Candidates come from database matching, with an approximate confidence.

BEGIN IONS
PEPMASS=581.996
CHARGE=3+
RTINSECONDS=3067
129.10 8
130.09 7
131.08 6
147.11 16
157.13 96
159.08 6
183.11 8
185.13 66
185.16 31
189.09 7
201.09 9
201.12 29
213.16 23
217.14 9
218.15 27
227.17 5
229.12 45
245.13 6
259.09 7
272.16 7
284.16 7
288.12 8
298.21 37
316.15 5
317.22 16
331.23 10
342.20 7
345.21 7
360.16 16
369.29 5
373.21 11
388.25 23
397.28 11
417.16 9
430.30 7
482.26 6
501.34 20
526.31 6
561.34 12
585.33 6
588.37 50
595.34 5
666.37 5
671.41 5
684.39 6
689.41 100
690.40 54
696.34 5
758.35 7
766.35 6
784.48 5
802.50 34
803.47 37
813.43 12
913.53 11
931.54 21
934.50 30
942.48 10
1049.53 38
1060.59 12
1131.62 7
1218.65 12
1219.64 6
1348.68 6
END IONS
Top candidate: AILVESAEELTSLAVAK (near certain, 99%)
Molecular formula: C77H134N18O27 | Monoisotopic mass: 1742.9666 Da | Bonds covered: 15 of 16 | Precursor neutral mass: 1742.966 Da
Ions assigned: {"129.10": "y1-H2O", "130.09": "y1-NH3", "131.08": "int SA-CO", "147.11": "y1", "157.13": "a2", "159.08": "int SA", "185.13": "b2", "185.16": "int LV-CO", "189.09": "int TS", "201.09": "int AE", "201.12": "y2-NH3", "213.16": "int LV", "218.15": "y2", "227.17": "int IL", "229.12": "int VE", "259.09": "int EE", "272.16": "int SLA", "288.12": "int ESA", "298.21": "b3", "316.15": "int VES", "317.22": "y3", "342.20": "int LVE", "345.21": "y7++", "369.29": "a4", "373.21": "int TSLA", "388.25": "y4", "397.28": "b4", "417.16": "int ESAE", "501.34": "y5", "526.31": "b5", "588.37": "y6", "595.34": "b6-H2O", "666.37": "b7-H2O", "671.41": "y7-H2O", "684.39": "b7", "689.41": "y7", "784.48": "y8-H2O", "802.50": "y8", "813.43": "b8", "913.53": "y9-H2O", "931.54": "y9", "942.48": "b9", "1060.59": "y10", "1131.62": "y11", "1218.65": "y12"}

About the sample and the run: Digestion protease: trypsin. Mass spectrometer Orbitrap Exploris 480, fragmentation HCD.